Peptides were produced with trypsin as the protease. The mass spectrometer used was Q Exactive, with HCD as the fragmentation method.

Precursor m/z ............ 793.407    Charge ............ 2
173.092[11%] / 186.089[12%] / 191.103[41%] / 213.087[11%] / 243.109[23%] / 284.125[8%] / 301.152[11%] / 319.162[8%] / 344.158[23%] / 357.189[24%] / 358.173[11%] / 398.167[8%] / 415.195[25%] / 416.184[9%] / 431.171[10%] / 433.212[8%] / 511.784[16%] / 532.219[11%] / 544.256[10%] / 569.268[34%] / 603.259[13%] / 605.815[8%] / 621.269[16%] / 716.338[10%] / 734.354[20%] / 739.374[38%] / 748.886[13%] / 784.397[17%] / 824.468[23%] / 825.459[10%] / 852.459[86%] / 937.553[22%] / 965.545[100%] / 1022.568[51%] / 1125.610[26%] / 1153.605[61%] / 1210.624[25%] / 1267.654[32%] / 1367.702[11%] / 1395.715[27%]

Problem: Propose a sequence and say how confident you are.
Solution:
1. AERPDGLILGMGGQTA, probability 99%

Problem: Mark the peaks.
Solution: 191.103 [y2+] | 319.162 [y3+] | 433.212 [y5+] | 621.269 [y7+] | 734.354 [y8+] | 357.189 [b3+] | 569.268 [b5+] | 739.374 [b7+] | 852.459 [b8+] | 965.545 [b9+] | 1022.568 [b10+] | 511.784 [b10++] | 1153.605 [b11+] | 1210.624 [b12+] | 605.815 [b12++] | 1267.654 [b13+] | 1395.715 [b14+] | 748.886 [b15++] | 301.152 [y3-H2O+] | 358.173 [y4-H2O+] | 415.195 [y5-H2O+] | 416.184 [y5-NH3+] | 603.259 [y7-H2O+] | 716.338 [y8-H2O+] | 1367.702 [y14-H2O+] | 173.092 [a2+] | 824.468 [a8+] | 937.553 [a9+] | 1125.610 [a11+] | 784.397 [prec-H2O++] | 186.089 [internal-GQ] | 213.087 [internal-PD] | 243.109 [internal-GGQ] | 344.158 [internal-GGQT]